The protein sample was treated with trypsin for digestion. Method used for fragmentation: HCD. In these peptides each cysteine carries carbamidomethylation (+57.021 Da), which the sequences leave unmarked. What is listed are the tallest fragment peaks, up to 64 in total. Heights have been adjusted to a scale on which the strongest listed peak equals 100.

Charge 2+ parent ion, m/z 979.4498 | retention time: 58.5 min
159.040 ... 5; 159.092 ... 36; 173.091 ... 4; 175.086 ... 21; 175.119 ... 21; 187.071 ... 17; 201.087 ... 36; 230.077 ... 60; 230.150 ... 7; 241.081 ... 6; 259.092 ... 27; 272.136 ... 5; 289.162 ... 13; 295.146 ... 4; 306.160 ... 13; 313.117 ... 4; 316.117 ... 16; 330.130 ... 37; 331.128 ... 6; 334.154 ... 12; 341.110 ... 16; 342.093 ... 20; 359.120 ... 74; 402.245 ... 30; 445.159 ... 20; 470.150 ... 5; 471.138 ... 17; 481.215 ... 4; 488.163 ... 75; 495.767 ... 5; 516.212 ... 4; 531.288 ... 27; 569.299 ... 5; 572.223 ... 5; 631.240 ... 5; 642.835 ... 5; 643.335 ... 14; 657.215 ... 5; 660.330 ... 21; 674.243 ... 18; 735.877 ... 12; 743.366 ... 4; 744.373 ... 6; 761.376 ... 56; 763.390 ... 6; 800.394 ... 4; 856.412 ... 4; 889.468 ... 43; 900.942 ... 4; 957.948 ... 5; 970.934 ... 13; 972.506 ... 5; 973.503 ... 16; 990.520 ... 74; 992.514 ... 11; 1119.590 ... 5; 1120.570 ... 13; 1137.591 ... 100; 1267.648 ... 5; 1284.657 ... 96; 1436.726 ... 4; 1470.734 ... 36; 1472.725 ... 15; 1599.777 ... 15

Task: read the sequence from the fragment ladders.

Precursor neutral mass is 1956.885 Da (m/z 979.4498, charge state 2+).

The y series goes from the C-terminus, and its starting value is water plus a proton (19.018):
y1 175.119: +156.101 = R
y2 289.162: +114.043 = N
y3 402.245: +113.083 = L/I
y4 531.288: +129.043 = E
y5 660.330: +129.042 = E
y6 761.376: +101.046 = T
y7 889.468: +128.092 = K
y8 990.520: +101.052 = T
y9 1137.591: +147.071 = F
y10 1284.657: +147.066 = F
y11 1470.734: +186.077 = W
y12 1599.777: +129.043 = E
Remaining mass between the last y ion and MH+: 358.12 = a gap that this step does not resolve

Stepping through the b ions from the N-terminus, beginning from a proton (1.007):
b1 159.040: +158.033 = D with the terminal +43.01
b2 230.077: +71.037 = A
b3 359.120: +129.043 = E
b4 488.163: +129.043 = E
b5 674.243: +186.080 = W

Matched to (carb)-DAEEWFFTKTEELNR, 1956.885 Da calc. The masses do not tell L from I, so that choice is not read from the ladders.

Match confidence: firm, 99%
Annotated peaks: 159.040 = b1, 159.092 = imm. W, 173.091 = AE-CO internal, 175.119 = y1, 201.087 = AE internal, 230.077 = b2, 230.150 = TK internal, 241.081 = EE-H2O internal, 259.092 = EE internal, 272.136 = y2-NH3, 289.162 = y2, 295.146 = FF internal, 306.160 = WF-CO internal, 330.130 = AEE internal, 331.128 = a3, 334.154 = WF internal, 341.110 = b3-H2O, 359.120 = b3, 402.245 = y3, 470.150 = b4-H2O, 488.163 = b4, 495.767 = y8++, 516.212 = AEEW internal, 531.288 = y4, 569.299 = y9++, 642.835 = y10++, 660.330 = y5, 674.243 = b5, 735.877 = y11++, 743.366 = y6-H2O, 761.376 = y6, 800.394 = y12++, 889.468 = y7, 970.934 = prec-NH3++, 972.506 = y8-H2O, 973.503 = y8-NH3, 990.520 = y8, 1119.590 = y9-H2O, 1120.570 = y9-NH3, 1137.591 = y9, 1284.657 = y10, 1470.734 = y11, 1599.777 = y12